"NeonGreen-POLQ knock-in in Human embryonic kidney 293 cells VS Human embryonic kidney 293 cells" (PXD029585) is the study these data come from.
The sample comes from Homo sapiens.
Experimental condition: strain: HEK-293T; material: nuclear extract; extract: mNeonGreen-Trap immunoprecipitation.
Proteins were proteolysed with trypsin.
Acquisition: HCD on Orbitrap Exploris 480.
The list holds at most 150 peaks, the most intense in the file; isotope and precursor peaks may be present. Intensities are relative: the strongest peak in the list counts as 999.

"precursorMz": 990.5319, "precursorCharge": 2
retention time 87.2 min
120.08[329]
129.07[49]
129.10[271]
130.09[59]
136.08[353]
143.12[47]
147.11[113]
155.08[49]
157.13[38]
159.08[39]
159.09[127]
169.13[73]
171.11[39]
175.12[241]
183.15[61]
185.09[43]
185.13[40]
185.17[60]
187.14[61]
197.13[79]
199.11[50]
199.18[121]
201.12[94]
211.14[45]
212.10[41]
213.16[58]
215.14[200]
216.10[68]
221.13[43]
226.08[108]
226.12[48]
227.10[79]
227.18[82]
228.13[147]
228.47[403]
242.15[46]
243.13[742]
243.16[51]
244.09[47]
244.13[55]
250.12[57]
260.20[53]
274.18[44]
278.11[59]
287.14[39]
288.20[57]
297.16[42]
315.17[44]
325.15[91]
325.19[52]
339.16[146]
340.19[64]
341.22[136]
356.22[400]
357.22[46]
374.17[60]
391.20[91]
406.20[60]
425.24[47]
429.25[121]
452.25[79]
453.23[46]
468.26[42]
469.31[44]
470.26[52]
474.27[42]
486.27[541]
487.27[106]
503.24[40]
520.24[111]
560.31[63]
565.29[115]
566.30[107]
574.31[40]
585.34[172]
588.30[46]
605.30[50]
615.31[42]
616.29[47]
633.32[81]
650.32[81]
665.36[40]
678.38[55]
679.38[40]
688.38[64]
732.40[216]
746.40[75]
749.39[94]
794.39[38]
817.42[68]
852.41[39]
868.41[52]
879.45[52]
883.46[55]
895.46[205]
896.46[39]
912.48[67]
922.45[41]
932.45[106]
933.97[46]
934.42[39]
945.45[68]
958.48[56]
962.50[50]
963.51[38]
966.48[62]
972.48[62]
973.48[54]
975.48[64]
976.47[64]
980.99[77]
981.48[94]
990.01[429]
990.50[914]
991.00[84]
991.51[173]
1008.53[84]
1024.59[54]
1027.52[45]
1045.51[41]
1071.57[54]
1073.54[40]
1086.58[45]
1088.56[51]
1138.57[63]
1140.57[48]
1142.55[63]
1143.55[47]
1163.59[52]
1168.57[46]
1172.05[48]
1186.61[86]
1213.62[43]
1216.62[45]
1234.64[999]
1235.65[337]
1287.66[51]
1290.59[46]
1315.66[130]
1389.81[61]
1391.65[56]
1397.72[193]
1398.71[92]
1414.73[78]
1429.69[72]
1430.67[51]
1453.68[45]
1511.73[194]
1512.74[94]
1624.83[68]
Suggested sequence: LEIINYPEIYFVGPNAK
Certainty: confident
Could also be: none close
Modifications: none | Chemical formula: C95H142N20O26 | Precursor error: +4.5 ppm | Bonds covered: 13 of 16 | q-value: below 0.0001 | Protein match: Dual specificity tyrosine-phosphorylation-regulated kinase 3 (DYRK3, O43781) | Protein positions: 160-176 | Measured neutral mass: 1979.049 Da | Residues the ladder does not order: P7-E8, P14-A16
Fragment assignments:
* 1234.64 = y11
* 243.13 = b2
* 486.27 = y5
* 356.22 = b3
* 136.08 = imm. Y
* 1235.65 = y11 13C
* 120.08 = imm. F
* 129.10 = y1-H2O
* 732.40 = y7
* 895.46 = y8
* 215.14 = a2
* 1511.73 = y13
* 1397.72 = y12
* 585.34 = y6
* 228.13 = int. IN
* 341.22 = int. IIN
* 199.18 = int. II-CO
* 429.25 = y4
* 147.11 = y1
* 487.27 = y5 13C
* 749.39 = int. PEIYFV
* 201.12 = y2-NH3
* 1512.74 = y13 13C
* 1398.71 = y12 13C
* 391.20 = int. INY
* 1008.53 = y9
* 227.18 = int. II
* 650.32 = int. PEIYF
* 227.10 = int. PE
* 746.40 = b6
* 1624.83 = y14
* 340.19 = int. PEI
* 130.09 = y1-NH3
* 278.11 = int. NY
* 250.12 = int. NY-CO
* 470.26 = int. EIIN
* 199.11 = int. PE-CO
* 155.08 = int. GP
* 357.22 = b3 13C
* 933.97 = y16^2
* 1216.62 = y11-H2O
* 469.31 = b4
* 315.17 = y3-NH3
* 212.10 = int. PN